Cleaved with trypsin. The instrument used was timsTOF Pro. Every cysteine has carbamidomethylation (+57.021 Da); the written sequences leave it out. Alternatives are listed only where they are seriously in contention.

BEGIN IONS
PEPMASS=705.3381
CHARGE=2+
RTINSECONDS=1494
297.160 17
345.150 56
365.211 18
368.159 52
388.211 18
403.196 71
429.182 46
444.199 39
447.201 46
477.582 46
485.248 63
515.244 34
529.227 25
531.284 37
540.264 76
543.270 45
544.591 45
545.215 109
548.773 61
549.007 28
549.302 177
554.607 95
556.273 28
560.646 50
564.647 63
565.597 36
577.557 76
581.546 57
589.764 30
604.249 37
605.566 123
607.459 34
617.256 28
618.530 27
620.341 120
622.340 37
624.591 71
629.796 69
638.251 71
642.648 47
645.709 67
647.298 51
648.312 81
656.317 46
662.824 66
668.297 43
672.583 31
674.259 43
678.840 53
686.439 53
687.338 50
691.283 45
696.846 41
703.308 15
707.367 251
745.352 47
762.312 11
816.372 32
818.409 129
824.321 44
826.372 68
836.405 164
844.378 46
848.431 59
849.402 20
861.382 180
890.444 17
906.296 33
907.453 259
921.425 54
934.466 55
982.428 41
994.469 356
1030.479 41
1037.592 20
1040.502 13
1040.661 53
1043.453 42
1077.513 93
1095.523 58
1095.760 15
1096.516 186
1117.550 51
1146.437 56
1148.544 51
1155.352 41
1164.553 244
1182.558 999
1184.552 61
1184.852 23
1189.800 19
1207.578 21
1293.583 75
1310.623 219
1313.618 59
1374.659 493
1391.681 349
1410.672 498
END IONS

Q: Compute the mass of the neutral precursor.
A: By the relation M = (m/z − 1.00728) × 2, M is 1408.662 Da.

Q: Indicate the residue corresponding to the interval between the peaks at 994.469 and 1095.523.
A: For a gap of 101.054, the match is threonine (T), with residue mass 101.048.

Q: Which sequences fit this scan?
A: VQSTSAESAPSAFK, probability 99%

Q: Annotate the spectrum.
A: b3-18 at 297.160; y3 at 365.211; internal PSAF at 403.196; y5-18 at 531.284; y5 at 549.302; b6-18 at 556.273; y6 at 620.341; y13-17(2+) at 647.298; precursor-17(2+) at 696.846; b7 at 703.308; y7 at 707.367; y8-18 at 818.409; y8 at 836.405; b9-17 at 844.378; b9 at 861.382; y9 at 907.453; y10 at 994.469; y11-18 at 1077.513; y11 at 1095.523; y12-18 at 1164.553; y12 at 1182.558; y13-17 at 1293.583; y13 at 1310.623

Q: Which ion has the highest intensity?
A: m/z 1182.558 is y12: the last 12 residues (STSAESAPSAFK), charge 1+.